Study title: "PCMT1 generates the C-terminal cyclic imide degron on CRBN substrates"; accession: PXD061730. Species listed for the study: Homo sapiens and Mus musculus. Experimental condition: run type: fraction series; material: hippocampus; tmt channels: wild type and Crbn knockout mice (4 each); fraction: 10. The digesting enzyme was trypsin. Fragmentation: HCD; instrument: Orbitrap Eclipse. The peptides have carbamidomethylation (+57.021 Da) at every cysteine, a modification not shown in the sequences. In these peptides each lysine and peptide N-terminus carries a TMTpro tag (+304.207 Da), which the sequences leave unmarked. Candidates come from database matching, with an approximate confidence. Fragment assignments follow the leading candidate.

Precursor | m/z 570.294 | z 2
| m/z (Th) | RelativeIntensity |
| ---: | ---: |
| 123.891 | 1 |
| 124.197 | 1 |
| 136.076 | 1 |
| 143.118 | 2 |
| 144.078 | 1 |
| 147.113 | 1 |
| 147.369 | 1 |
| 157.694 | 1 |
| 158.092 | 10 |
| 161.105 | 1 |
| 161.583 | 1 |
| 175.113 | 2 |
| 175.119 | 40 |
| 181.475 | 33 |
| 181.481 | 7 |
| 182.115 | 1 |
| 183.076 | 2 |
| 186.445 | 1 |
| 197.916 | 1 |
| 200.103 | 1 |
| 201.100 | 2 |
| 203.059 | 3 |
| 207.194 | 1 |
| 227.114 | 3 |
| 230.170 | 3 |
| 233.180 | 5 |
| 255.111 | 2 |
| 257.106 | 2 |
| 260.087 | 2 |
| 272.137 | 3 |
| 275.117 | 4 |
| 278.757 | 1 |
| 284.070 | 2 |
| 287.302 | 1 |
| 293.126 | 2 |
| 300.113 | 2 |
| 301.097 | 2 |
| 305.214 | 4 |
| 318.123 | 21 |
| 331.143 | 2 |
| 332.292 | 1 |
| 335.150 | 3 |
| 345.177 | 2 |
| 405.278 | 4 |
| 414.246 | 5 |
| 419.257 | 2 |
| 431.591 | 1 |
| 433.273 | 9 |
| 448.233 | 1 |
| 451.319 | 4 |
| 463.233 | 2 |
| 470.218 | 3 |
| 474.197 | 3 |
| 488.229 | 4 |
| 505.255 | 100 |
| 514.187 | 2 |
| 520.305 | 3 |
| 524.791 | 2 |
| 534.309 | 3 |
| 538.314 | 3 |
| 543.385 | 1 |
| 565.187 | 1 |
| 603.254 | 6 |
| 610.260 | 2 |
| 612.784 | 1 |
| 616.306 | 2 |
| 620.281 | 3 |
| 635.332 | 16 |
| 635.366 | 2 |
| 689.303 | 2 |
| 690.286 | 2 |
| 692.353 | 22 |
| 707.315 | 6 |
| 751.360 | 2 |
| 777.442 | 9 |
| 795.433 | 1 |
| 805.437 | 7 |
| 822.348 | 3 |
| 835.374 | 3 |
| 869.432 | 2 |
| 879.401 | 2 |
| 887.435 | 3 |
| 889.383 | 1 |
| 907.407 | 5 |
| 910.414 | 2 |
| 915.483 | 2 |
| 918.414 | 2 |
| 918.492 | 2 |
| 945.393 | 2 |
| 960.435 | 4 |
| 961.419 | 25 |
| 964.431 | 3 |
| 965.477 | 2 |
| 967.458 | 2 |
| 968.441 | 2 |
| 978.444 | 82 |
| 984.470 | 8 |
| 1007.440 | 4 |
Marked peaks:
mz,ion
158.09,y1-NH3
175.12,y1
260.09,int SDG
305.21,cleaved tag
318.12,y2-NH3
331.14,int GLC
335.15,y2
405.28,a1
433.27,b1
448.23,y3
488.23,y4-NH3
505.26,y4
520.31,b2
603.25,y5-NH3
620.28,y5
635.33,b3
689.30,y6-H2O
690.29,y6-NH3
692.35,b4
707.32,y6
777.44,a5
805.44,b5
965.48,b6
Plausible peptides:
  QSDGLCR (confidence 0.99)
Modifications: only the fixed ones
Formula: C39[13C]7H79N13[15N]2O16S
Calculated monoisotopic mass: 1138.5725 Da
Matched intensity: 48%
Bonds covered: 6 of 6
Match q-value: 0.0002
From protein: Tyrosine-protein kinase Lyn (Lyn, P25911)
Residues the ladder does not order: none